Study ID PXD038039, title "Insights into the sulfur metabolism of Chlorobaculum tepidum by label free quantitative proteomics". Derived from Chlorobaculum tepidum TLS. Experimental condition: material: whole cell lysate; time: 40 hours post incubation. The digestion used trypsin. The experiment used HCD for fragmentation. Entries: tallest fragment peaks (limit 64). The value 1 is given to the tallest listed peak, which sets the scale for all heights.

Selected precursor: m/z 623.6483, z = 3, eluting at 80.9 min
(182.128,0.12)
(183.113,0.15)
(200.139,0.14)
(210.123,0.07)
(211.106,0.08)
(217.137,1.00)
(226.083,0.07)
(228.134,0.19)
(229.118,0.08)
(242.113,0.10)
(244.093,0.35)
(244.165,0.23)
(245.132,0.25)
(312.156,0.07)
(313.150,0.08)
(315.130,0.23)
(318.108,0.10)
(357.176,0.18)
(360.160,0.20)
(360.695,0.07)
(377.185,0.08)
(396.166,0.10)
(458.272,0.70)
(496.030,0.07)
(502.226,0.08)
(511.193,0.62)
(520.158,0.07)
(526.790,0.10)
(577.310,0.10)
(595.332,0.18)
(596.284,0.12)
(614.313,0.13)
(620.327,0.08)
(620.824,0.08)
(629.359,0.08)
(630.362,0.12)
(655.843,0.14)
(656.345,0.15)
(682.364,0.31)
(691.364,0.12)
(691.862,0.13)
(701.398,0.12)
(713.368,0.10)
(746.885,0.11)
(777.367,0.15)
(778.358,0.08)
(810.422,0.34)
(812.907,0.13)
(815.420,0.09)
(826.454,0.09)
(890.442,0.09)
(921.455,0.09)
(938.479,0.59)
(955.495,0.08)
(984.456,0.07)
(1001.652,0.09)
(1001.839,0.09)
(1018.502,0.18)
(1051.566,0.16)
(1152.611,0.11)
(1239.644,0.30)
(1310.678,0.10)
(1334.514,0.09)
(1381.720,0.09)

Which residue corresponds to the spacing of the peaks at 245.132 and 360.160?
It works out to 115.028, which fits aspartate (D) (residue mass 115.027).

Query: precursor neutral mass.
1867.923 Da, found by subtracting 1.00728 from the m/z and multiplying the difference by 3.

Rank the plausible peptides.
#1 MLDQAASTIQQSHPSVR (prob. 99%)

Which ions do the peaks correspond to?
y4 at 458.272; y5 at 595.332; y6 at 682.364; y7 at 810.422; y8 at 938.479; y9 at 1051.566; y10 at 1152.611; y11 at 1239.644; y11++ at 620.327; y12 at 1310.678; y12++ at 655.843; y13 at 1381.720; y13++ at 691.364; y15++ at 812.907; b2 at 245.132; b3 at 360.160; y8-NH3 at 921.455; y14-NH3++ at 746.885; a2 at 217.137; internal LD at 229.118; internal DQ at 244.093; internal DQA at 315.130; internal LDQ at 357.176; y11++ isotope at 620.824; y12++ isotope at 656.345; y13++ isotope at 691.862